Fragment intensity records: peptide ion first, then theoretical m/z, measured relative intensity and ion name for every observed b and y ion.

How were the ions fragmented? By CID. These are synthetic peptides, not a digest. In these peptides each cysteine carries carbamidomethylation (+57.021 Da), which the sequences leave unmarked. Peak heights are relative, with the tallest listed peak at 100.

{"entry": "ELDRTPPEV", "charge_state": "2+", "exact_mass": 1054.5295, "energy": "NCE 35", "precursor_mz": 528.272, "mz": [243.1339,344.1816,356.6848,405.2112,441.2344,463.7507,469.7325,514.2620,542.2820,615.3097,698.3832,712.3624,809.4152,813.4101,938.4578], "RelativeIntensity": [4,32,2,12,99,2,100,11,14,44,5,5,1,17,17], "ann": ["b2","y3","b6^2","b7^2","y4","y8^2","b8^2","b4","y5","b5","y6","b6","b7","y7","b8"]}

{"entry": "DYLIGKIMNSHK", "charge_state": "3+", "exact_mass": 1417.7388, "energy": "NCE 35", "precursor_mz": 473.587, "mz": [279.0975,392.1816,429.2367,457.7475,485.2467,505.2657,514.2895,562.2871,570.8315,616.2872,652.3632,729.3712], "RelativeIntensity": [16,10,2,33,2,6,39,6,100,1,2,1], "ann": ["b2","b3","y7^2","y8^2","y4","b4","y9^2","b5","y10^2","y5","y11^2","y6"]}

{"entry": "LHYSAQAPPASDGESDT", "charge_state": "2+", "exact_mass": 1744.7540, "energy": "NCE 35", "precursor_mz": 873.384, "mz": [414.2136,501.2456,508.1885,518.7642,572.2827,619.7936,623.2155,648.3044,700.3413,710.2475,712.8257,756.3417,771.3784,781.2846,813.8552,965.4839,975.3901,1036.5210,1046.4272,1174.4858,1245.5229,1332.5551,1424.6440,1495.6183], "RelativeIntensity": [6,1,3,3,5,4,8,4,32,11,10,5,100,1,23,3,82,29,13,5,5,4,5,2], "ann": ["b3","b4","y5","b10^2","b5","b12^2","y6","b13^2","b6","y7","b14^2","b15^2","b7","y8","b16^2","b9","y10","b10","y11","y12","y13","y14","b14","y15"]}

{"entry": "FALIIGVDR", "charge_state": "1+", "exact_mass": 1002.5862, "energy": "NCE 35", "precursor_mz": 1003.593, "mz": [332.1969,389.2143,445.2809,446.2358,558.3650,559.3198,615.3865,672.4039,714.4549,785.4880,829.4818,856.5251], "RelativeIntensity": [75,17,100,28,37,38,49,37,47,63,13,71], "ann": ["b3","y3","b4","y4","b5","y5","b6","y6","b7","y7","b8","y8"]}

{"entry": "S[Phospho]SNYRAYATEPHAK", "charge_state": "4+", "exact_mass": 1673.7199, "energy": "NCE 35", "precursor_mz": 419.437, "mz": [147.1128,218.1499,226.6344,306.1556,329.8347,341.6796,344.6262,355.2088,369.0806,377.1981,380.1447,381.8683,436.2228,452.2616,458.7298,461.6764,486.5330,494.2484,497.1949,503.2478,510.2121,532.1439,547.7188,572.2989,581.3042,612.2401,682.3519,753.3890,754.3680,759.2822,916.4523,922.3455,993.3826], "RelativeIntensity": [9,7,100,4,4,9,2,12,1,19,8,5,2,48,5,4,7,1,8,1,5,2,10,3,9,8,16,7,3,2,1,2,2], "ann": ["y1","y2","y4^2","y8^3","y9^3","y6^2","b5^2","y3","b3","y7^2","b6^2","y10^3","y11^3","y4","y8^2","b7^2","b12^3","y9^2","b8^2","y13^3","b13^3","b4","b9^2","y10^2","y5","b10^2","y6","y7","y13^2","b6","y8","b7","b8"]}

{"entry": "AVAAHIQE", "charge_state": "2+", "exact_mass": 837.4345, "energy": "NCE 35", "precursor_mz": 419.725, "mz": [148.0604,171.1128,242.1499,276.1190,313.1870,334.6718,346.1979,384.2060,389.2031,450.2459,526.2620,563.3300,597.2991,668.3362,691.3886], "RelativeIntensity": [13,30,4,2,1,5,8,2,3,2,2,5,9,100,39], "ann": ["y1","b2","b3","y2","b4","y6^2","b7^2","y7^2","y3","b5","y4","b6","y5","y6","b7"]}

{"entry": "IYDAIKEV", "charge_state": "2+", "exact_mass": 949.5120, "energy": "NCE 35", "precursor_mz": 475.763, "mz": [247.1288,277.1547,375.2238,392.1816,417.2238,419.2213,463.2187,488.3079,559.3450,576.3028,674.3719,704.3978,833.4404,837.4352], "RelativeIntensity": [3,32,15,13,10,5,8,10,14,15,100,5,16,10], "ann": ["y2","b2","y3","b3","b7^2","y7^2","b4","y4","y5","b5","y6","b6","b7","y7"]}

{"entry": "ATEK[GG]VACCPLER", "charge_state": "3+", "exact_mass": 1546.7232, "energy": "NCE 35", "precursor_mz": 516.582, "mz": [173.0921,175.1190,257.6528,304.1616,322.1741,337.6682,357.6927,417.6835,437.7080,453.2020,502.7362,544.2725,622.7917,623.8052,643.3409,674.3290,687.3130,688.3265,714.3781,738.8503,834.3597,874.4088,905.3968,1034.4393], "RelativeIntensity": [5,5,8,4,1,12,8,37,13,34,15,5,1,17,14,24,2,100,9,4,10,4,3,2], "ann": ["b2","y1","y4^2","y2","b5^2","y5^2","b6^2","y6^2","b7^2","y7^2","y8^2","b4","b10^2","y9^2","b5","y5","b11^2","y10^2","b6","y11^2","y6","b7","y7","b8"]}

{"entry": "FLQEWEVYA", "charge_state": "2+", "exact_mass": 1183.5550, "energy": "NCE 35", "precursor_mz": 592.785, "mz": [253.1183,261.1598,352.1867,389.2183,481.2293,518.2609,667.3086,704.3402,796.3512,833.3828,932.4512,1095.5145], "RelativeIntensity": [47,8,18,22,49,18,12,45,6,37,100,10], "ann": ["y2","b2","y3","b3","y4","b4","y5","b5","y6","b6","b7","b8"]}

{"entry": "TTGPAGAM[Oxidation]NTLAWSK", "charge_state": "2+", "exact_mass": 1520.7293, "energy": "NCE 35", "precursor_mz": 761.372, "mz": [234.1448,410.2216,420.2242,428.2140,491.2613,556.2725,604.3453,631.8135,660.3243,703.3079,705.3930,710.8481,819.4359,966.4713,1031.4827,1037.5084,1094.5299,1102.5198,1165.5670,1262.6198,1288.5990,1319.6412], "RelativeIntensity": [5,3,12,2,11,1,4,36,100,1,2,5,5,10,4,8,18,4,2,1,7,3], "ann": ["y2","y7^2","y3","b5","y4","b7","y5","y12^2","y13^2","b8","y6","y14^2","y7","y8","b11","y9","y10","b12","y11","y12","b13","y13"]}

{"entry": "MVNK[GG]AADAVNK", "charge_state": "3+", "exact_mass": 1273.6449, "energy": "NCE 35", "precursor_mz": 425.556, "mz": [147.1128,231.1162,261.1557,273.6477,294.1521,309.1663,329.6707,345.1591,360.2242,365.1892,431.2613,458.2213,465.7538,507.7555,522.7753,546.2882,564.7770,572.3094,587.2970,617.3253,658.3341,688.3624,729.3712], "RelativeIntensity": [1,16,7,6,7,8,22,7,19,40,20,15,5,2,100,67,3,28,4,42,8,10,5], "ann": ["y1","b2","y2","y5^2","b4^2","y6^2","b5^2","b3","y3","b6^2","y4","b8^2","y8^2","b9^2","y9^2","y5","b10^2","y10^2","b4","y6","b5","y7","b6"]}